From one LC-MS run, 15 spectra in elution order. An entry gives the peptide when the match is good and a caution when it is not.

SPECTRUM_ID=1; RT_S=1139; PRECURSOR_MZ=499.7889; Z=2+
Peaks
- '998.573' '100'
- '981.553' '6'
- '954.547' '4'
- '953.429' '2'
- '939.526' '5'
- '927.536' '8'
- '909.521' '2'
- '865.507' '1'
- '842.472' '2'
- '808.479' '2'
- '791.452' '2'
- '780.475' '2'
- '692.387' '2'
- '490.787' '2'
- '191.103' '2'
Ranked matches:
#1 RPRPTTVTA [90%]
Marked peaks: 191.103 (y2) | 842.472 (y8) | 808.479 (b7) | 909.521 (b8) | 692.387 (b6-NH3) | 791.452 (b7-NH3) | 490.787 (parent-H2O^2) | 998.573 (parent)

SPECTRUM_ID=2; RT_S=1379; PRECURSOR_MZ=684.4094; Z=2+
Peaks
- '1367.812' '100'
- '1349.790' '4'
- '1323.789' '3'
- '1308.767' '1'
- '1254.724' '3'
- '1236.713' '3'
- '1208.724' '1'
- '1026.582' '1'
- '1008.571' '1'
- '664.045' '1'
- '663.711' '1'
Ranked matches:
#1 RPRTGKAASTPLL [60%]
Marked peaks: 1026.582 (b10) | 1236.713 (b12) | 1008.571 (b10-H2O) | 1208.724 (a12) | 1367.812 (parent)

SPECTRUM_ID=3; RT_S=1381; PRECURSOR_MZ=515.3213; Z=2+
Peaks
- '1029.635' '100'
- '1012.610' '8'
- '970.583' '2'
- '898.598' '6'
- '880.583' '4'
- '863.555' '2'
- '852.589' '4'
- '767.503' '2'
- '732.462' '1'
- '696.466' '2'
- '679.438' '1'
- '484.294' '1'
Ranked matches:
#1 RARAIKALM [90%]
Marked peaks: 696.466 (b6) | 767.503 (b7) | 880.583 (b8) | 679.438 (b6-NH3) | 863.555 (b8-NH3) | 852.589 (a8) | 1029.635 (parent)

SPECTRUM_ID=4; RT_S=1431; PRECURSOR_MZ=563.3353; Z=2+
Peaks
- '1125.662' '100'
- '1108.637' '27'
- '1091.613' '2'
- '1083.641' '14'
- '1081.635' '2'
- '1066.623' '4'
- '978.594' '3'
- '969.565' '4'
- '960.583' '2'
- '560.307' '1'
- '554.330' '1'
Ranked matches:
#1 RPRRPPTVF [90%]
Marked peaks: 560.307 (y5) | 969.565 (y8) | 960.583 (b8) | 554.330 (parent-H2O^2) | 1125.662 (parent)

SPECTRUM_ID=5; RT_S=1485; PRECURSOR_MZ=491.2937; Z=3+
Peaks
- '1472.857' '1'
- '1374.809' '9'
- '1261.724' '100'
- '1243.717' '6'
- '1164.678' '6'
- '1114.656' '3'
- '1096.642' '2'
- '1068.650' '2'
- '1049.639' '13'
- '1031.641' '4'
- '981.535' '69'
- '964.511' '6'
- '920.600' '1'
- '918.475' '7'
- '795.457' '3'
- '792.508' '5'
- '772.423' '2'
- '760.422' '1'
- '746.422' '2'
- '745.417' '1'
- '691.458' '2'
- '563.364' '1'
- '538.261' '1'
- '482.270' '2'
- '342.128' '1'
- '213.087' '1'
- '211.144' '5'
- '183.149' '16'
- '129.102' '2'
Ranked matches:
#1 PLPDEKTKKRIF [99%]
Marked peaks: 563.364 (y4) | 691.458 (y5) | 792.508 (y6) | 920.600 (y7) | 1049.639 (y8) | 1164.678 (y9) | 1261.724 (y10) | 1374.809 (y11) | 211.144 (b2) | 1031.641 (y8-H2O) | 1243.717 (y10-H2O) | 183.149 (a2) | 213.087 (internal PD) | 342.128 (internal PDE)

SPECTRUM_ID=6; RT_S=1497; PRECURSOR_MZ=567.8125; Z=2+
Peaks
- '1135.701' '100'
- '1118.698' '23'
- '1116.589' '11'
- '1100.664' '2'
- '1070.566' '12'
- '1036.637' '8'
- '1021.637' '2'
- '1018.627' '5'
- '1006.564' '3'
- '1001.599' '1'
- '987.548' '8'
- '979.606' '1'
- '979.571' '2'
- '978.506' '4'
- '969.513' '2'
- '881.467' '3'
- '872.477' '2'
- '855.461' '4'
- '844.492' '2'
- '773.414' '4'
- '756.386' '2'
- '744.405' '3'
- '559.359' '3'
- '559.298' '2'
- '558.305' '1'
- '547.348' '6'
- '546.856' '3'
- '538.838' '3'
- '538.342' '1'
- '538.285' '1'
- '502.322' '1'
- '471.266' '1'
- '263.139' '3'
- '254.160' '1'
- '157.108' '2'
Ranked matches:
#1 RPHPERVPF [90%]
Marked peaks: 263.139 (y2) | 744.405 (y6) | 881.467 (y7) | 978.506 (y8) | 254.160 (b2) | 773.414 (b6) | 872.477 (b7) | 756.386 (b6-NH3) | 855.461 (b7-NH3) | 844.492 (a7) | 559.298 (parent-NH3^2)

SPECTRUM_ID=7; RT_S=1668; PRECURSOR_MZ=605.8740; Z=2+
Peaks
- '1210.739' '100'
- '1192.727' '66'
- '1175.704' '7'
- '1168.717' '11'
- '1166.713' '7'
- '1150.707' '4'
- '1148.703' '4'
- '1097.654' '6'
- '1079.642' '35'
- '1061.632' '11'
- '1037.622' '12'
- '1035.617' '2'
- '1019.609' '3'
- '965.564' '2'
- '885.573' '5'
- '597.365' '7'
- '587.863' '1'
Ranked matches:
#1 LPDRALRTRL [90%]
Marked peaks: 885.573 (y7) | 1097.654 (y9) | 1079.642 (b9) | 1061.632 (b9-H2O) | 597.365 (parent-NH3^2) | 1210.739 (parent)

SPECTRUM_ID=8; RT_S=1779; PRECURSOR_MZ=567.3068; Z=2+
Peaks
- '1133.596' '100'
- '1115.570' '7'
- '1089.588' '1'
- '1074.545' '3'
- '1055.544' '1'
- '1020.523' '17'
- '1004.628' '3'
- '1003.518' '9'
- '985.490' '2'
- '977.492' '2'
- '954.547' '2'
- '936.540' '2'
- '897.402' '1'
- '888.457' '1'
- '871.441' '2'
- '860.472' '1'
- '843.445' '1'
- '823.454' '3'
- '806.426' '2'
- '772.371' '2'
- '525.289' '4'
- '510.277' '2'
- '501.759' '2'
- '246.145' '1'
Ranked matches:
#1 RPRDYTVNL [90%]
Marked peaks: 246.145 (y2) | 525.289 (b4) | 501.759 (b8^2) | 772.371 (b6-NH3) | 871.441 (b7-NH3) | 985.490 (b8-NH3)

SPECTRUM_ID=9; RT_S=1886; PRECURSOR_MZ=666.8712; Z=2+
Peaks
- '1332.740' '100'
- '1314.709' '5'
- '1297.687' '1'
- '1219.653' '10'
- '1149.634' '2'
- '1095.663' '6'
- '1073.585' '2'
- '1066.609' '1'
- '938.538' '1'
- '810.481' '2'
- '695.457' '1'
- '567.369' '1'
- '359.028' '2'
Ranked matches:
#1 RPLSLKDQQTF [90%]
Marked peaks: 567.369 (b5) | 695.457 (b6) | 810.481 (b7) | 938.538 (b8) | 1066.609 (b9) | 1149.634 (b10-H2O)

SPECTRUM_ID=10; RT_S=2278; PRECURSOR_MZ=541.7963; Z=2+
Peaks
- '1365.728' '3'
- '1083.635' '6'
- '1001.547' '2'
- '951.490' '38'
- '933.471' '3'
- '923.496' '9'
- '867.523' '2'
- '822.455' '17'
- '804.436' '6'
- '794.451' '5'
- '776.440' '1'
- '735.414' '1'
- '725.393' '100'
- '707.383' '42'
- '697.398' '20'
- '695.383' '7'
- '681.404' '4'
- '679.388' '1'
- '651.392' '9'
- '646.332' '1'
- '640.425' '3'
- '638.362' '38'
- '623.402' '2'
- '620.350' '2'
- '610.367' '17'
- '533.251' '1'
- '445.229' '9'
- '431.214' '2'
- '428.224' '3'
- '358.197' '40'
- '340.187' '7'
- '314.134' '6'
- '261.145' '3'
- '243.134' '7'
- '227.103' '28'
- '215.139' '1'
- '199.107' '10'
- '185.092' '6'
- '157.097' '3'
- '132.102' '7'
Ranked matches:
#1 SPRSPISPEL [98%]
Marked peaks: 132.102 (y1) | 261.145 (y2) | 358.197 (y3) | 445.229 (y4) | 185.092 (b2) | 428.224 (b4) | 638.362 (b6) | 725.393 (b7) | 951.490 (b9) | 243.134 (y2-H2O) | 340.187 (y3-H2O) | 620.350 (b6-H2O) | 707.383 (b7-H2O) | 804.436 (b8-H2O) | 933.471 (b9-H2O) | 157.097 (a2) | 610.367 (a6) | 697.398 (a7) | 923.496 (a9) | 199.107 (internal PE-CO) | 227.103 (internal PE) | 314.134 (internal SPE)

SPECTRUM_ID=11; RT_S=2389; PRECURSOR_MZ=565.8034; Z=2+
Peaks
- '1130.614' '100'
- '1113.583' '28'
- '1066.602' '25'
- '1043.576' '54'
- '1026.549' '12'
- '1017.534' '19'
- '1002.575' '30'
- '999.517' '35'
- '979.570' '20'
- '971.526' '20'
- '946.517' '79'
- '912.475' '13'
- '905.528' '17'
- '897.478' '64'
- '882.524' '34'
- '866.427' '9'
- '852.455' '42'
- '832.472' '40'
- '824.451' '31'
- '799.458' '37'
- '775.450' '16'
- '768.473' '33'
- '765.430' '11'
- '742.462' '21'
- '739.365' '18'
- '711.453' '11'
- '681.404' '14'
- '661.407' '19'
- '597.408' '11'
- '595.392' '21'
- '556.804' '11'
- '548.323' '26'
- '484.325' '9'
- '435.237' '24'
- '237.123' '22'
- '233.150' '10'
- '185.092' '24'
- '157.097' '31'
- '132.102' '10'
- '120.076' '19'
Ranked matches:
#1 SPNGNLIRM[+15.9949]L [99%]
Marked peaks: 132.102 (y1) | 435.237 (y3) | 548.323 (y4) | 661.407 (y5) | 775.450 (y6) | 832.472 (y7) | 946.517 (y8) | 1043.576 (y9) | 185.092 (b2) | 999.517 (b9) | 484.325 (y4-CH4SO) | 597.408 (y5-CH4SO) | 711.453 (y6-CH4SO) | 768.473 (y7-CH4SO) | 979.570 (y9-CH4SO) | 1026.549 (y9-NH3) | 157.097 (a2) | 556.804 (parent-H2O^2)

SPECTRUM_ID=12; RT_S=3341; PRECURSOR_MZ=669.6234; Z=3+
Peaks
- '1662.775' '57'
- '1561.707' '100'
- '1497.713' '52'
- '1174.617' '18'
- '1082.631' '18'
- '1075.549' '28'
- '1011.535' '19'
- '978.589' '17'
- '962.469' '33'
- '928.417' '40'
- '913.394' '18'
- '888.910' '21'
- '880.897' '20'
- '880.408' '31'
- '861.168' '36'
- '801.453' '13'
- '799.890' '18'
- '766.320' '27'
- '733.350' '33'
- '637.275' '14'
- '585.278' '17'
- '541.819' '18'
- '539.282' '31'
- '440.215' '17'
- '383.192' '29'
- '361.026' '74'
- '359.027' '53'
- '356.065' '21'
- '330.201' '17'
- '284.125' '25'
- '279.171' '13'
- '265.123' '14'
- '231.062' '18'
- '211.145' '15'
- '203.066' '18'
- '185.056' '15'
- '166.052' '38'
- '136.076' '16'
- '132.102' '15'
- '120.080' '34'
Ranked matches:
#1 DDNTYSRELFEEM[+15.9949]RW [90%]
Marked peaks: 637.275 (y4) | 766.320 (y5) | 913.394 (y6) | 1561.707 (y11) | 1662.775 (y12) | 888.910 (y13^2) | 231.062 (b2) | 962.469 (y7-CH4SO) | 1497.713 (y11-CH4SO) | 880.408 (y13-NH3^2) | 203.066 (a2) | 120.080 (imm F) | 136.076 (imm Y)

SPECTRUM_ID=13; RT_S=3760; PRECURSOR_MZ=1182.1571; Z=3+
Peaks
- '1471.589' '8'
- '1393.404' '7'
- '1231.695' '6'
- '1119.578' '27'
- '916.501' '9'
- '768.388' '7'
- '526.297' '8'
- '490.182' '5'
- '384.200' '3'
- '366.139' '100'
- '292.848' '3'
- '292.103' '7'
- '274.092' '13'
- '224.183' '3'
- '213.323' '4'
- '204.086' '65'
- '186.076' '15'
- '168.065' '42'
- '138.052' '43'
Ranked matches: unknown

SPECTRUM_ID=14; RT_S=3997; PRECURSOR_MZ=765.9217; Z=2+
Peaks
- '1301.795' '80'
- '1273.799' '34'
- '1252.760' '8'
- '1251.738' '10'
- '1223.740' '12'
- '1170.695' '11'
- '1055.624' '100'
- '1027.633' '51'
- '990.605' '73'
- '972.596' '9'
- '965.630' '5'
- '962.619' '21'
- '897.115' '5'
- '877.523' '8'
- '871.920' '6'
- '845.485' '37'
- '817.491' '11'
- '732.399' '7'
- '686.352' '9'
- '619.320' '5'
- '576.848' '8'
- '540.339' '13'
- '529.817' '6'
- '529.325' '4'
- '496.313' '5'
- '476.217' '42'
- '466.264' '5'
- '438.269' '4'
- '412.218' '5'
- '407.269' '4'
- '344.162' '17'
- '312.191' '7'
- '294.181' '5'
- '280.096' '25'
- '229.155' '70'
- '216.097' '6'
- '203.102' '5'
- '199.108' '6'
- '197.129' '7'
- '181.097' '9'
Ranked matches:
#1 RYGIEILPLPVM[+15.9949]GG [90%]
Marked peaks: 280.096 (y3) | 476.217 (y5) | 686.352 (y7) | 619.320 (b5) | 732.399 (b6) | 845.485 (b7) | 1055.624 (b9) | 576.848 (b10^2) | 1251.738 (b11) | 216.097 (y3-CH4SO) | 412.218 (y5-CH4SO) | 817.491 (a7) | 1027.633 (a9) | 344.162 (internal PVM[+15.9949])

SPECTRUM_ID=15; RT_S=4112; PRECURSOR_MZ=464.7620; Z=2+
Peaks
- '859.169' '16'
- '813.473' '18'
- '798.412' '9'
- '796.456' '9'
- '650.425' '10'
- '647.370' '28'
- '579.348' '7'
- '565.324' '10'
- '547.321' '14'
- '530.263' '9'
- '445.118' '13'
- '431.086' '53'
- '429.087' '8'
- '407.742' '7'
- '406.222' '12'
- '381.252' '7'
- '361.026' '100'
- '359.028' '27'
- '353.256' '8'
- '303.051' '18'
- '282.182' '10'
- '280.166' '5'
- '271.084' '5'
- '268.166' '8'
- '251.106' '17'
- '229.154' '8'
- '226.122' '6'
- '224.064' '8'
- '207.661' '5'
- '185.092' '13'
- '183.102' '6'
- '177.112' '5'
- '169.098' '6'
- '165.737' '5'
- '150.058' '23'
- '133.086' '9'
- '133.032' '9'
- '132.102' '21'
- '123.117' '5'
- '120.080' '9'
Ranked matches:
#1 VPALPSLTM [95%]
Marked peaks: 150.058 (y1) | 251.106 (y2) | 268.166 (b3) | 381.252 (b4) | 565.324 (b6) | 530.263 (y5-H2O) | 547.321 (b6-H2O) | 353.256 (a4)

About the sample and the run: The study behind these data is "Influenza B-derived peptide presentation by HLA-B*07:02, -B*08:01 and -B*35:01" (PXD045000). The sample derives from Homo sapiens. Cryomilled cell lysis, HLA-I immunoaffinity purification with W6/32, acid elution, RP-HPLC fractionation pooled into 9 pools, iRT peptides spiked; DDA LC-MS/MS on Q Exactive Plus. Recorded for this sample: strain: C1R.B*07:02; material: B-lymphoblastoid cells; genotype: transfected with HLA-B*07:02; treatment: uninfected; extract: HLA class I peptides immunopurified with W6/32 antibody; fraction: pool 5. Note that the peptides were measured with no protease digestion.